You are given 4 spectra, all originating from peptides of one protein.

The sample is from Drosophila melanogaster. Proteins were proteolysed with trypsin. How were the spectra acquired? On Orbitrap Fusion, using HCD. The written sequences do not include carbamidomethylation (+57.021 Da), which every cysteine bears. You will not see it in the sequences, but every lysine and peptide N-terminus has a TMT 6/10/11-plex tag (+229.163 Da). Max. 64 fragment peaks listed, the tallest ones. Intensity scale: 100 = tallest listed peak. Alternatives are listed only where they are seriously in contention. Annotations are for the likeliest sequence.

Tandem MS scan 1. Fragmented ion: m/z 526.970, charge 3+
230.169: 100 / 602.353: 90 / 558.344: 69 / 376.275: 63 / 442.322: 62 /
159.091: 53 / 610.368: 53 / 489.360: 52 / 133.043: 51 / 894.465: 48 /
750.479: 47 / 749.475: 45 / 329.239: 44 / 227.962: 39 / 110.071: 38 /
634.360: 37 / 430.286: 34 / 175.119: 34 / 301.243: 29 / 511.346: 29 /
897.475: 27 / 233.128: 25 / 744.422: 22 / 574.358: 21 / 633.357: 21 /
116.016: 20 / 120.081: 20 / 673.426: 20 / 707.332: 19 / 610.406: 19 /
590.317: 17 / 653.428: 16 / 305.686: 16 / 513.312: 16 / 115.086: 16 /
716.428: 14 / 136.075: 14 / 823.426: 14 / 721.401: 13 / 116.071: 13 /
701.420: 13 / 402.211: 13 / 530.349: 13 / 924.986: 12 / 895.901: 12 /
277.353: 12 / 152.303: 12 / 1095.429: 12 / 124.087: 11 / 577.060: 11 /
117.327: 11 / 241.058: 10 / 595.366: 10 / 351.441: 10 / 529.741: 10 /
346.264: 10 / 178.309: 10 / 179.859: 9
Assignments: {"175.12": "y1", "513.31": "y5", "610.37": "y6", "305.69": "y6²⁺", "430.29": "b2", "558.34": "b3", "744.42": "b4", "721.40": "y7-NH3", "530.35": "a3", "716.43": "a4", "159.09": "imm(W)", "230.17": "tag ion"}
Proposed sequence: SIQWPQPPLAGR - almost certain, 99%

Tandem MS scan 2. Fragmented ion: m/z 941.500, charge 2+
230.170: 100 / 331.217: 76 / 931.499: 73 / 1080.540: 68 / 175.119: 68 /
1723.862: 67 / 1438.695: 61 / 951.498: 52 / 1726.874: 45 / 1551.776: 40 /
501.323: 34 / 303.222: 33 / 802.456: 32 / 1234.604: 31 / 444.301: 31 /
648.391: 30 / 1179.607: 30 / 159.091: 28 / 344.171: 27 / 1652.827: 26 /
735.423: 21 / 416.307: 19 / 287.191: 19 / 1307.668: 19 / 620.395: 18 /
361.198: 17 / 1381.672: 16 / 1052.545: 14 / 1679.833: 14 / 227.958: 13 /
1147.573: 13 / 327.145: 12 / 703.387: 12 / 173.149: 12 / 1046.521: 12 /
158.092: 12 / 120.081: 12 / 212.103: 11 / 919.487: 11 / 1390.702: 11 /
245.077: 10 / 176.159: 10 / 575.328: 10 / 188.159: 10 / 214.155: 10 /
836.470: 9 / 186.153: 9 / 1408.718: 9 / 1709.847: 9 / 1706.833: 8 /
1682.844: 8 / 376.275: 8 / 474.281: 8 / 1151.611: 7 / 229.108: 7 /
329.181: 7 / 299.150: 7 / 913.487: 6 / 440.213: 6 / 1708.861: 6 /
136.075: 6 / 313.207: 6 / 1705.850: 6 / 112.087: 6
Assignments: {"175.12": "y1", "361.20": "y2", "474.28": "y3", "575.33": "y4", "703.39": "y5", "802.46": "y6", "931.50": "y7", "1046.52": "y8", "1147.57": "y9", "1234.60": "y10", "1381.67": "y11", "1438.70": "y12", "1551.78": "y13", "331.22": "b1", "444.30": "b2", "501.32": "b3", "648.39": "b4", "735.42": "b5", "836.47": "b6", "951.50": "b7", "1080.54": "b8", "1179.61": "b9", "1307.67": "b10", "1408.72": "b11", "158.09": "y1-NH3", "344.17": "y2-NH3", "913.49": "y7-H2O", "1390.70": "b11-H2O", "303.22": "a1", "416.31": "a2", "620.40": "a4", "1052.55": "a8", "1151.61": "a9", "245.08": "internal-DE", "329.18": "internal-VQT", "112.09": "imm(R-NH3)", "120.08": "imm(F)", "159.09": "imm(W)", "230.17": "tag ion"}
Proposed sequence: TLGFSTDEVQTIWR - almost certain, 99%

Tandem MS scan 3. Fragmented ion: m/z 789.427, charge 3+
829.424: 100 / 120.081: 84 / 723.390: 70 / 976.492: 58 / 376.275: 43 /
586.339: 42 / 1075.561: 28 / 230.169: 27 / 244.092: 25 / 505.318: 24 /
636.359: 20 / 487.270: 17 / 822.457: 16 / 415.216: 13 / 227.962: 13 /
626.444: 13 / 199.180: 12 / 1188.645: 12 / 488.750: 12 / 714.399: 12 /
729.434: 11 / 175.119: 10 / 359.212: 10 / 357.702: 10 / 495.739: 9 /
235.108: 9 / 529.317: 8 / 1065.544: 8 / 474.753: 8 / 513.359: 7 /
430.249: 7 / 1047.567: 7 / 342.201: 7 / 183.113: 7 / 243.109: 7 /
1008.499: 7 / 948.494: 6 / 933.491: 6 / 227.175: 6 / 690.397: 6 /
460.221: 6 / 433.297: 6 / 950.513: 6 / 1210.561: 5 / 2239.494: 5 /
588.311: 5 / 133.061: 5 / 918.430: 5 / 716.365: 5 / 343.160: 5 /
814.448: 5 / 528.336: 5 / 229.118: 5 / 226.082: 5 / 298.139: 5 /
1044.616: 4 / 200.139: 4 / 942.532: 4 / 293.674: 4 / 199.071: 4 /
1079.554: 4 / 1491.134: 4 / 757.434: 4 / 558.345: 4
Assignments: {"376.28": "y1", "505.32": "y2", "636.36": "y3", "723.39": "y4", "822.46": "y5", "950.51": "y6", "1065.54": "y7", "359.21": "b1", "430.25": "b2", "487.27": "b3", "586.34": "b4", "714.40": "b5", "829.42": "b6", "976.49": "b7", "1075.56": "b8", "1188.65": "b9", "933.49": "y6-NH3", "558.35": "a4", "948.49": "a7", "1047.57": "a8", "199.18": "internal-LL-CO", "227.18": "internal-LL", "229.12": "internal-LD", "244.09": "internal-QD", "342.20": "internal-LLD", "343.16": "internal-VQD", "120.08": "imm(F)", "230.17": "tag ion"}
Proposed sequence: EAGVQDFVLLDQVSMEK - almost certain, 99%

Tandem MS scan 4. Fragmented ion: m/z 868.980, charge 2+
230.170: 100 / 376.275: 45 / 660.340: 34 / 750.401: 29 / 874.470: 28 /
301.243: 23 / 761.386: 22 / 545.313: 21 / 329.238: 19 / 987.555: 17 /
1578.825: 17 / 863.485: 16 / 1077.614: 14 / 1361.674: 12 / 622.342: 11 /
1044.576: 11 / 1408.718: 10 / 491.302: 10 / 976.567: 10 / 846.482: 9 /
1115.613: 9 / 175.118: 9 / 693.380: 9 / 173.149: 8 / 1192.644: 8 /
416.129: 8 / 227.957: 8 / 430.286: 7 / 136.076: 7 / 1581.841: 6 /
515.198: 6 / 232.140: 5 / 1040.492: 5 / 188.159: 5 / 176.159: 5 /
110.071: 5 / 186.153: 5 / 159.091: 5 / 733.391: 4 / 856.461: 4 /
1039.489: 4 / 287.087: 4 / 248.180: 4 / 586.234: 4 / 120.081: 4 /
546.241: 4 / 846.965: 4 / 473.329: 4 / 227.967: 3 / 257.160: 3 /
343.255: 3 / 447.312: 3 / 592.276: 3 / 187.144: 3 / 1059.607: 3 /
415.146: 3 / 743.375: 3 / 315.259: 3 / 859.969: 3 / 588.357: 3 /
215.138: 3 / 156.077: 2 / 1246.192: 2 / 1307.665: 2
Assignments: {"376.28": "y1", "491.30": "y2", "622.34": "y3", "693.38": "y4", "750.40": "y5", "863.49": "y6", "976.57": "y7", "1077.61": "y8", "1192.64": "y9", "1307.67": "y10", "1408.72": "y11", "329.24": "b1", "430.29": "b2", "545.31": "b3", "660.34": "b4", "761.39": "b5", "874.47": "b6", "987.56": "b7", "1044.58": "b8", "1115.61": "b9", "1361.67": "b11", "1059.61": "y8-H2O", "743.38": "b5-H2O", "856.46": "b6-H2O", "301.24": "a1", "733.39": "a5", "859.97": "precursor-H2O²⁺", "187.14": "internal-TL-CO", "215.14": "internal-TL", "230.17": "tag ion"}
Proposed sequence: VTDDTLLGAMDK - almost certain, 99%

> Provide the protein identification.
Unconventional myosin ID (Myo31DF, Q23978).

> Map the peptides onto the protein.
EAGVQDFVLLDQVSMEK (6-22), TLGFSTDEVQTIWR (252-265), VTDDTLLGAMDK (461-472), SIQWPQPPLAGR (754-765).

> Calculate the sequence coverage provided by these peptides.
5%, that is 55 of 1011 residues.